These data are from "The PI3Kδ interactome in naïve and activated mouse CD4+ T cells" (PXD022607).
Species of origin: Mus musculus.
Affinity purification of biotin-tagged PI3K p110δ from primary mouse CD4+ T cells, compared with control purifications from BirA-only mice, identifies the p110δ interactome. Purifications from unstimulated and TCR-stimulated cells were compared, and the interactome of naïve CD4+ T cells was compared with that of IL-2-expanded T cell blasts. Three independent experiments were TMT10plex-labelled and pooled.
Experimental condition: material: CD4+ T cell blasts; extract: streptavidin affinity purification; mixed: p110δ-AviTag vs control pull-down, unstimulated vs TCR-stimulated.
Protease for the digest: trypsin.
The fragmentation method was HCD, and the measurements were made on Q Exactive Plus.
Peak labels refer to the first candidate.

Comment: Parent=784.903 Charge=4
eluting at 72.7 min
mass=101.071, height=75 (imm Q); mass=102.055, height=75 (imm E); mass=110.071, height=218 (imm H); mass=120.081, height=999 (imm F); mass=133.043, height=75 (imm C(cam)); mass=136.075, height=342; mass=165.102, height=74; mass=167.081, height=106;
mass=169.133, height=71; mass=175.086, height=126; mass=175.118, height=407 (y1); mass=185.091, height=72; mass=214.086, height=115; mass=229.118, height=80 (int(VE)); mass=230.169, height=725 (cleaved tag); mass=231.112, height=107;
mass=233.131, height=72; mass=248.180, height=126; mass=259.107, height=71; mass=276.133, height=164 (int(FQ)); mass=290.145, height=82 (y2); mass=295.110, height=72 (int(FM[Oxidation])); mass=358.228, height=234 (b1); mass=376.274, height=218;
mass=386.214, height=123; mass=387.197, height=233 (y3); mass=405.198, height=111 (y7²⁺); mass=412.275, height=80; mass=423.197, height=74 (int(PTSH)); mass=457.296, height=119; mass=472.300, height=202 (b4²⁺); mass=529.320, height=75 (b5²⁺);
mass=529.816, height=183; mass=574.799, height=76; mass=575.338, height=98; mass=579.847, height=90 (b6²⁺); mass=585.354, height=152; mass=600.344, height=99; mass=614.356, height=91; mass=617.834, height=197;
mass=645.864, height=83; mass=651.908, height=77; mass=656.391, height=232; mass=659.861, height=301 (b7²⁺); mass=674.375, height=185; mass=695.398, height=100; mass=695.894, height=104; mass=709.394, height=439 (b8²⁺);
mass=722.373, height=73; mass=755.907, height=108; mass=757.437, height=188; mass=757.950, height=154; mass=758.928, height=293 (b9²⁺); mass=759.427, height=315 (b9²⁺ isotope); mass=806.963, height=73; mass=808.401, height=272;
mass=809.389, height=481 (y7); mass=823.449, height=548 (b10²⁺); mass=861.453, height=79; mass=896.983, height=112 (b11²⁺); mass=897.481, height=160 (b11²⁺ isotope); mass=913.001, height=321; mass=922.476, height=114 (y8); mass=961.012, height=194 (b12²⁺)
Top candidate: [TMT6plex]-QLK[TMT6plex]DNTC[Carbamidomethyl]VVEFQFM[Oxidation]LPTSHPN[Deamidated]R (98%)
Elemental formula: C132[13C]8H220N34[15N]2O41S2; Share of listed intensity explained: 59%; Bond coverage: 15 of 21; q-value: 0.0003; Protein match: Acetyl-CoA carboxylase 1 (Acaca, Q5SWU9); Position in protein: 1169-1190